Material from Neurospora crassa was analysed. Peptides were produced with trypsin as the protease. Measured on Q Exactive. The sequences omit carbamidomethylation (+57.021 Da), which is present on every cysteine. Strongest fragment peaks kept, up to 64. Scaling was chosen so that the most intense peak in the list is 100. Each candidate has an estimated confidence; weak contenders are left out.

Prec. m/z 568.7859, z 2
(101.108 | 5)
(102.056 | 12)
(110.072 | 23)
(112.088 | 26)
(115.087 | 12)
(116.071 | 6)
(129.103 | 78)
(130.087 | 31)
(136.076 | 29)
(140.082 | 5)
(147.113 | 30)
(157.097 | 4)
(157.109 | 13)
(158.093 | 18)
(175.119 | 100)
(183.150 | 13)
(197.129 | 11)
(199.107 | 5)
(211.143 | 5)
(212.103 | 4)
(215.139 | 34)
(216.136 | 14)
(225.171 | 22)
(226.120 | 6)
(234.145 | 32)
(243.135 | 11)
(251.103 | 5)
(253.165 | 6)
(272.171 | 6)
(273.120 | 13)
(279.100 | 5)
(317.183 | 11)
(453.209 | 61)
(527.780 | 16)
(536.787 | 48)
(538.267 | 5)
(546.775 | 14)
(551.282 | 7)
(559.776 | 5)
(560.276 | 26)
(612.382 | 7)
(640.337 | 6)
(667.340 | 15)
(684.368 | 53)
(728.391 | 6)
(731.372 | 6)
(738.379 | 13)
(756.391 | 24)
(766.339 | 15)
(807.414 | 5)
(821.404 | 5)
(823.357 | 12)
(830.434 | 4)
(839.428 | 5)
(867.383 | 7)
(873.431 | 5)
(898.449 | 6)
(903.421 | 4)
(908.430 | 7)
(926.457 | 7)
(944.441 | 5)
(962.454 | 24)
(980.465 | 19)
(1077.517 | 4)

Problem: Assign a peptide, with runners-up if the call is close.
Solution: RLTPTDYDR
Conf.: confident, 99%

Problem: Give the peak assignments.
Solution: {"R-NH3 immonium": 112.088, "Y immonium": 136.076, "y1-H2O+": 157.109, "y1-NH3+": 158.093, "y1+": 175.119, "b2-NH3+": 253.165, "y2-NH3+": 273.120, "y3+": 453.209, "parent-NH3++": 560.276, "b6-NH3+": 667.340, "b6+": 684.368, "y6+": 766.339, "y7+": 867.383, "b8-H2O+": 944.441, "b8+": 962.454, "y8+": 980.465}